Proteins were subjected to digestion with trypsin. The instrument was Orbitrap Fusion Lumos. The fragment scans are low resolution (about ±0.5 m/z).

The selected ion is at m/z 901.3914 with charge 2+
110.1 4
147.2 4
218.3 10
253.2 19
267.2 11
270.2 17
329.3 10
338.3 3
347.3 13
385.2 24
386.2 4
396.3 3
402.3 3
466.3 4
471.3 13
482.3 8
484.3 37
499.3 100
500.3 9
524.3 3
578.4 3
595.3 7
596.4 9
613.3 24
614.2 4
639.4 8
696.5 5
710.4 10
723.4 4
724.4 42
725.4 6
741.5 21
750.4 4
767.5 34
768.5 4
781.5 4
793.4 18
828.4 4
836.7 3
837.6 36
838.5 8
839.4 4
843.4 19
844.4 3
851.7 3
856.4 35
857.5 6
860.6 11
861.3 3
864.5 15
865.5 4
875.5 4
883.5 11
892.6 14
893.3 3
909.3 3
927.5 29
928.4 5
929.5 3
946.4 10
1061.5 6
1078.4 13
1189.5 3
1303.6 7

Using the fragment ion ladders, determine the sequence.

The precursor ion at m/z 901.3914 carries charge 2+, so its neutral mass is 1800.768 Da.

y series, read from the C-terminus, starting from water plus a proton (19.018):
y1 147.2: +128.2 = K/Q
y2 218.3: +71.1 = A
y3 347.3: +129.0 = E
y4 484.3: +137.0 = H
y5 613.3: +129.0 = E
y6 741.5: +128.2 = K/Q
y7 856.4: +114.9 = D
y8 927.5: +71.1 = A
y ion 1078.4: +150.9 = residues not identified by this step
y ion 1303.6: +225.2 = a gap that fits K/Q + P (order open)
Gap from the last y ion to MH+: 498.2 = residues not identified by this step

b series, reading in from the N-terminus, initial value a proton (1.007):
b2 270.2: +269.2 = a gap that fits L/I + R (order open)
b3 385.2: +115.0 = D
b4 499.3: +114.1 = N
b5 596.4: +97.1 = P
b6 724.4: +128.0 = K/Q
b ion 875.5: +151.1 = residues not identified by this step
b ion 946.4: +70.9 = A

So far the sequence reads (269.2 Da)DNP(K/Q)(151.1 Da)AD(K/Q)EHEA(K/Q), with masses in place of the unread parts.

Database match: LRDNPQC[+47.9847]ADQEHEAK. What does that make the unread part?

269.2: LR, 269.185 by calculation
151.1: C[+47.9847], 150.994 by calculation
Calculated mass 1800.770 Da; observed 1800.768 Da.

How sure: 0.90
Ions assigned: {"b4": 499.3, "b6": 724.4, "y4": 484.3, "y7": 856.4, "y8": 927.5, "b3": 385.2, "y5": 613.3, "y6": 741.5, "b2-NH3": 253.2, "b2": 270.2, "precursor-H2O²⁺": 892.6, "a4": 471.3, "y3": 347.3, "y9": 1078.4, "y3-H2O": 329.3, "y2": 218.3, "b8": 946.4, "b5": 596.4, "b4 iso1": 500.3, "b4-NH3": 482.3, "y11": 1303.6, "b6 iso1": 725.4, "a6": 696.5, "y1": 147.2, "y5 iso1": 614.2, "b3 iso1": 386.2, "y6-H2O": 723.4, "Imm-H": 110.1, "b7": 875.5, "b14²⁺": 828.4, "y4-H2O": 466.3, "y8-H2O": 909.3, "b5-H2O": 578.4}